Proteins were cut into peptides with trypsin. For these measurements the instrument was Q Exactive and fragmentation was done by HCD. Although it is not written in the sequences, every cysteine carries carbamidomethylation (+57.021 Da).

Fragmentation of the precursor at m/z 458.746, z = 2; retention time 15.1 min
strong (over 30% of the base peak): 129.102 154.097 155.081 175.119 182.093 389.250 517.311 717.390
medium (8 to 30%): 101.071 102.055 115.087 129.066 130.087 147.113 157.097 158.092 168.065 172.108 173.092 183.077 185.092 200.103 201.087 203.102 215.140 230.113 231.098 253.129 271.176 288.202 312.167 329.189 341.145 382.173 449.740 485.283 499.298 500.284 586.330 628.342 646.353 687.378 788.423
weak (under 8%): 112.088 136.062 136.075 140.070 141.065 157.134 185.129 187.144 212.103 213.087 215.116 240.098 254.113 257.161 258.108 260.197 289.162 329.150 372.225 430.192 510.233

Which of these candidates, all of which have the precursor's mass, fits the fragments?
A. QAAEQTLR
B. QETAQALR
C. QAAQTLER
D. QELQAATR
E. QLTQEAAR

A - QAAEQTLR. Per candidate, the matched b and y ions number 8 for A, 5 for B, 5 for C, 3 for D and 2 for E.

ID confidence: secure
Fragment matches: {"y(1)": 175.119, "y(2)": 288.202, "y(3)": 389.250, "y(4)": 517.311, "y(5)": 646.353, "y(6)": 717.390, "y(7)": 788.423, "b(2)": 200.103, "y(1)-17": 158.092, "y(2)-17": 271.176, "y(3)-17": 372.225, "y(4)-18": 499.298, "y(4)-17": 500.284, "y(5)-18": 628.342, "b(2)-18": 182.093, "b(2)-17": 183.077, "b(3)-18": 253.129, "b(3)-17": 254.113, "b(4)-18": 382.173, "b(5)-18": 510.233, "a(1)": 101.071, "a(2)": 172.108, "precursor-18^2+": 449.740, "internal-AE-28": 173.092, "internal-TL-28": 187.144, "internal-AE": 201.087, "internal-QT-18": 212.103, "internal-TL": 215.140, "internal-QT": 230.113, "internal-EQ-18": 240.098, "internal-EQ": 258.108, "internal-AEQT": 430.192, "E immonium": 102.055, "R-17 immonium": 112.088}